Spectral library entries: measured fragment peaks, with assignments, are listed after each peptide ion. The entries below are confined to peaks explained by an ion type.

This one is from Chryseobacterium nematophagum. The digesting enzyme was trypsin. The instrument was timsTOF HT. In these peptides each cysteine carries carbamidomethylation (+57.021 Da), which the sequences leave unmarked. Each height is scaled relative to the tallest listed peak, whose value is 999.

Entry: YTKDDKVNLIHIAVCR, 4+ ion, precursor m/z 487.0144
318.124 (76) <y2-NH3>
335.152 (61) <y2>
341.221 (65) <internal-NLI>
434.217 (299) <y3>
458.223 (36) <internal-DDKV>
505.256 (999) <y4>
508.238 (87) <b4>
618.342 (643) <y5>
719.408 (46) <y12²⁺>
738.370 (74) <y6-NH3>
755.398 (776) <y6>
768.411 (62) <y13-NH3²⁺>
776.930 (110) <y13²⁺>
868.478 (156) <y7>
1049.567 (57) <a9>
1059.542 (73) <b9-H2O>
1077.568 (55) <b9>
1095.611 (141) <y9>
1322.775 (65) <y11>
1327.703 (124) <b11>
1552.841 (122) <y13>
Probability correct: 99%

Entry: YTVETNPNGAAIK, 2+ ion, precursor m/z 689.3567
237.126 (86) <a2>
247.109 (65) <b2-H2O>
265.119 (128) <b2>
330.168 (90) <internal-TVE>
331.232 (90) <y3>
346.178 (176) <b3-H2O>
465.236 (117) <a4>
493.225 (50) <b4>
524.284 (50) <internal-PNGAAI>
573.338 (118) <y6>
594.268 (64) <b5>
670.390 (999) <y7>
708.322 (60) <b6>
784.434 (450) <y8>
885.482 (942) <y9>
996.512 (164) <y10-H2O>
1014.520 (730) <y10>
1095.568 (157) <y11-H2O>
1113.589 (511) <y11>
1214.633 (54) <y12>
1377.707 (505) <parent>
Probability correct: 99%

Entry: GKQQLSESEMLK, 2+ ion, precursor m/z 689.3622
260.195 (29) <y2>
391.234 (20) <y3>
425.216 (39) <b4-NH3>
442.240 (27) <b4>
494.249 (11) <b9²⁺>
520.279 (40) <y4>
537.316 (15) <b5-H2O>
538.300 (23) <b5-NH3>
555.330 (30) <b5>
590.280 (10) <y5-NH3>
596.803 (26) <y10²⁺>
607.310 (34) <y5>
660.847 (13) <y11²⁺>
680.829 (21) <parent-NH3²⁺>
736.349 (23) <y6>
805.368 (14) <y7-H2O>
823.388 (192) <y7>
858.424 (12) <b8>
936.477 (119) <y8>
969.457 (21) <b9-H2O>
987.481 (11) <b9>
1046.511 (34) <y9-H2O>
1047.489 (26) <y9-NH3>
1064.532 (127) <y9>
1118.523 (16) <b10>
1174.573 (107) <y10-H2O>
1175.558 (22) <y10-NH3>
1192.585 (23) <y10>
1377.705 (999) <parent>
Probability correct: 99%

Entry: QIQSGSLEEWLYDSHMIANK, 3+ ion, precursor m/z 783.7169
332.190 (96) <y3>
353.181 (88) <b3-NH3>
445.280 (156) <y4>
576.319 (84) <y5>
689.340 (127) <y11²⁺>
703.328 (121) <y18³⁺>
713.376 (165) <y6>
800.402 (109) <y7>
818.380 (187) <y13²⁺>
843.434 (73) <b8>
915.437 (229) <y8>
954.444 (114) <b9-H2O>
972.459 (74) <b9>
981.462 (98) <y17-H2O²⁺>
1035.980 (71) <b18-H2O²⁺>
1060.470 (145) <y9-H2O>
1078.504 (627) <y9>
1111.024 (68) <y19²⁺>
1191.579 (78) <y10>
1377.645 (91) <y11>
1506.704 (176) <y12>
1817.857 (152) <y15-H2O>
1892.897 (308) <y16>
1979.918 (999) <y17>
2017.944 (106) <b17>
2089.951 (841) <y18-H2O>
2107.980 (771) <y18>
Probability correct: 99%